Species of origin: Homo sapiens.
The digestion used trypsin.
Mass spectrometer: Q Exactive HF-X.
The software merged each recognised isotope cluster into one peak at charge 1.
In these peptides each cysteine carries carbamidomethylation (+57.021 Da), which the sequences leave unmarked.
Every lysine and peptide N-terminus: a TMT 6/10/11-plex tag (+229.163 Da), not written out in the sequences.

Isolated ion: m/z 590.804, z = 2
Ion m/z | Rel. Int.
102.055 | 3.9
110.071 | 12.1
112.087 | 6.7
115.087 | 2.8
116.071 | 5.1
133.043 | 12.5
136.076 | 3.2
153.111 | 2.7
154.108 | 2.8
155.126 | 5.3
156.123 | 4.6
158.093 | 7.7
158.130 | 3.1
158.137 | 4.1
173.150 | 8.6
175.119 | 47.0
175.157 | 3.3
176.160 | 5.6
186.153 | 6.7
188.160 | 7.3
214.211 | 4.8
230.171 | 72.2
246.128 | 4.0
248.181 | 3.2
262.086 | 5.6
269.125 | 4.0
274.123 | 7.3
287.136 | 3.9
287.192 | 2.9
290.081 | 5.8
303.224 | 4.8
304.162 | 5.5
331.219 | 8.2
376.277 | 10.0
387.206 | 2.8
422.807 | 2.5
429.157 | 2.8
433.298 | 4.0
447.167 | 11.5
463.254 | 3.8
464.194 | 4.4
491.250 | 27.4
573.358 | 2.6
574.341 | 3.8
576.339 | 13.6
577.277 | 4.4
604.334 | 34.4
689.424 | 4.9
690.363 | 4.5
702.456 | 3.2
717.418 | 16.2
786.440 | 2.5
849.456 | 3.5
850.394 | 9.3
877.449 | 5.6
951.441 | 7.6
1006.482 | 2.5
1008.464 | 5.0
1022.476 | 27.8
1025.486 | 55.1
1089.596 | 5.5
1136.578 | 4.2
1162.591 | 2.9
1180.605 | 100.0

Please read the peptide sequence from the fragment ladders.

Precursor m/z = 590.804, charge = 2+, neutral mass = 1179.593 Da.

y series, C-terminal end first, starting from the mass of water plus a proton (19.018):
y1 175.119: +156.101 = R
y2 304.162: +129.043 = E
y3 464.194: +160.032 = C(+57.02)
y4 577.277: +113.083 = L/I
y5 690.363: +113.086 = L/I
y6 850.394: +160.031 = C(+57.02)
Between the last y ion and the whole peptide (MH+): 330.21 = T with the terminal +229.16

b series read N-terminus first; origin at a proton (1.007):
b1 331.219: +330.212 = T with the terminal +229.16
b2 491.250: +160.031 = C(+57.02)
b3 604.334: +113.084 = L/I
b4 717.418: +113.084 = L/I
b5 877.449: +160.031 = C(+57.02)
From the last b ion up to MH+ less water: 285.14 = tentatively E + R, or V + W, order unknown

The match is the peptide TCLICER. Its calculated mass is 1179.594 Da. These steps cannot tell L from I.

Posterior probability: 99%
Peak identities: y1+ at 175.119, y2+ at 304.162, y3+ at 464.194, y4+ at 577.277, y5+ at 690.363, y6+ at 850.394, b1+ at 331.219, b2+ at 491.250, b3+ at 604.334, b4+ at 717.418, b5+ at 877.449, y1-NH3+ at 158.093, y2-NH3+ at 287.136, y3-NH3+ at 447.167, a1+ at 303.224, a2+ at 463.254, a3+ at 576.339, a4+ at 689.424, a5+ at 849.456, p+ at 1180.605, int CLI at 387.206, immonium E at 102.055, immonium R-NH3 at 112.087, immonium C(cam) at 133.043, intact tag at 230.171